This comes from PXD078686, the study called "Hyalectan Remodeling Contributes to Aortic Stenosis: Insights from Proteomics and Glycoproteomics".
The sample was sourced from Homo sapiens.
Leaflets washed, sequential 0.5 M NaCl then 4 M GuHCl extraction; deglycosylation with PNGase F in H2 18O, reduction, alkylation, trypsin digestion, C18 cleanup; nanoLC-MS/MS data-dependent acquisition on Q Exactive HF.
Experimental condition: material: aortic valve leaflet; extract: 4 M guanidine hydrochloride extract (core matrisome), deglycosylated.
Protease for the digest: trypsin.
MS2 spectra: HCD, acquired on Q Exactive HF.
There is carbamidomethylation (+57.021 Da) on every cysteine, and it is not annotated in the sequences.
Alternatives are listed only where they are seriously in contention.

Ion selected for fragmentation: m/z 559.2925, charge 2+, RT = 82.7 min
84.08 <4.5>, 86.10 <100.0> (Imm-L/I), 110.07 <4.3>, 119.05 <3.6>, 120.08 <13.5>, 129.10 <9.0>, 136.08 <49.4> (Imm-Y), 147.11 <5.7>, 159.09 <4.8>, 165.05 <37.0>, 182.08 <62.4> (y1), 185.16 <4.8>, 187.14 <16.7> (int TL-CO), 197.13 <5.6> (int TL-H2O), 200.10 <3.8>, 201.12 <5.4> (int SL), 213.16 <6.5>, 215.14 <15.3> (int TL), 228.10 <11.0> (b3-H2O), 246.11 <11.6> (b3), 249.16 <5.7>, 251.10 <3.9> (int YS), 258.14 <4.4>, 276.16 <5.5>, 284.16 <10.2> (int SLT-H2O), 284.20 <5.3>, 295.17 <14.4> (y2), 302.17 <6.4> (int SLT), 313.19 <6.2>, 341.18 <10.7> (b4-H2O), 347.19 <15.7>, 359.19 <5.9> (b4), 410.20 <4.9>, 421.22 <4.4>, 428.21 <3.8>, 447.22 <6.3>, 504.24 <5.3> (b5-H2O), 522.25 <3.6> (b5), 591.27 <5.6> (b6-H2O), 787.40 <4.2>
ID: SGTLYSLTLY (0.99)
Calculated mass: 1116.5703 Da | Precursor mass error: +0.1 ppm | Share of listed intensity explained: 68% | Cleavages seen: 5 of 9 | Peptide ends: one end was not made by the enzyme | Order taken from the database: S1-T3, S6-T8